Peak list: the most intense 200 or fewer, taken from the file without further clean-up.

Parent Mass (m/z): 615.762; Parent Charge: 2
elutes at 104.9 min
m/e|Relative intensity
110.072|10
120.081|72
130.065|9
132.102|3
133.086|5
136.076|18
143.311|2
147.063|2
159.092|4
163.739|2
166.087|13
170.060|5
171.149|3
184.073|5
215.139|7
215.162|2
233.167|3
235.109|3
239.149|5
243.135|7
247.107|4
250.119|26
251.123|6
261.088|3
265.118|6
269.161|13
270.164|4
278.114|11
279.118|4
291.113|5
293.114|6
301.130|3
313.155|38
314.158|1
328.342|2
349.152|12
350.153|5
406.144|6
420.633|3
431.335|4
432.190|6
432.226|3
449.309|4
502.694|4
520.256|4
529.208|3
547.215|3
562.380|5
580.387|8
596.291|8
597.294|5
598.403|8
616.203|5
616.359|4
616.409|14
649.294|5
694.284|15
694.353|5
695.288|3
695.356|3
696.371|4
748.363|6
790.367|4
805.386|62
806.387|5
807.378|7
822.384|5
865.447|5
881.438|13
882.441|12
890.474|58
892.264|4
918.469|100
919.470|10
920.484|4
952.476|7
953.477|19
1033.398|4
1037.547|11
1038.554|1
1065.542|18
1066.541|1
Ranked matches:
#1 EYMIFDHEF (0.99)
Modified residues: none
Explained intensity: 20%
Backbone bonds with an ion: 5 of 8
Source protein: General vesicular transport factor p115 (USO1, O60763)
Organism: Homo sapiens
Residues whose order the peaks leave open: E1-Y2, M3-I4, H7-E8
Explained peaks: 110.07 immonium H, 120.08 immonium F, 136.08 immonium Y, 166.09 y1, 265.12 a2, 293.11 b2, 406.14 b3-H2O, 432.19 y3, 529.21 y4-H2O, 547.22 y4, 694.28 y5, 695.29 y5 iso1

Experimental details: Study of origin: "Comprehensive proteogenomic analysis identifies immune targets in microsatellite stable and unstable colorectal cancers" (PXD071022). Sample species: Homo sapiens. Protease digestion: not performed. Acquired on Orbitrap Ascend.